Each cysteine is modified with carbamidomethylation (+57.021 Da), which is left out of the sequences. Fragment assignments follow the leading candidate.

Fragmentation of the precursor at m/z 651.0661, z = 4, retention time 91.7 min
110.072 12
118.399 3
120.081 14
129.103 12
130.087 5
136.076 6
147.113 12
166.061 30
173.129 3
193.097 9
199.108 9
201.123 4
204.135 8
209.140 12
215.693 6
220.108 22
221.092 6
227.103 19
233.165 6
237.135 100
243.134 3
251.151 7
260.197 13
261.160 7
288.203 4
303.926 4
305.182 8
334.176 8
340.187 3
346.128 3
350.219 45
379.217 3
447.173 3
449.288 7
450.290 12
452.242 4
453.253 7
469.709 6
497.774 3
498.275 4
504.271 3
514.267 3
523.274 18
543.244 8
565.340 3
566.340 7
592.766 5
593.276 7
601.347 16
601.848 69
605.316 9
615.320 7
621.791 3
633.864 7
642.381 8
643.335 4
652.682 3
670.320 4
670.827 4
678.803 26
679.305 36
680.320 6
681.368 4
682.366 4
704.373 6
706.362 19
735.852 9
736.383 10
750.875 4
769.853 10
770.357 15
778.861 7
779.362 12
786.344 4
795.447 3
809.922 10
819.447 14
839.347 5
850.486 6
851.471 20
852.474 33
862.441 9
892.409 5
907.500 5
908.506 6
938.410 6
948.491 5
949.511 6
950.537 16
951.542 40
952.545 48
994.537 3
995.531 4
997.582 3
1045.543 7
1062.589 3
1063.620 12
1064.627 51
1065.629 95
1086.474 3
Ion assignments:
147.113 y1
260.197 y2
504.271 y4
605.316 y5
706.362 y6
819.447 y7
948.491 y8
1045.543 y9
523.274 y9^2
839.347 b7
938.410 b8
469.709 b8^2
543.244 b9^2
678.803 b12^2
778.861 b14^2
129.103 y1-H2O
130.087 y1-NH3
514.267 y9-H2O^2
769.853 b14-H2O^2
110.072 H immonium
120.081 F immonium
679.305 b12^2 iso1
770.357 b14-H2O^2 iso1
779.362 b14^2 iso1
Rank 1: DTSNHFHVFVGDLSPEITTEDIK, high
PTMs: none
Elemental formula: C115H173N29O40
Monoisotopic mass: 2600.2395 Da
Bond coverage: 12 of 22
Measured neutral mass: 2600.235 Da
Likely co-fragmented peptide: VHLVGIDIFTGK, 2+, precursor 649.88. Ions: y2 204.135, b2 237.135, y3 305.182, b3 350.219, b4 449.288, y5 565.340

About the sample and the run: The sample derives from Mus musculus. Sample details: genotype: wild type; health: healthy. Protein digestion was performed with trypsin. Recorded with HCD fragmentation (instrument: Q Exactive HF-X).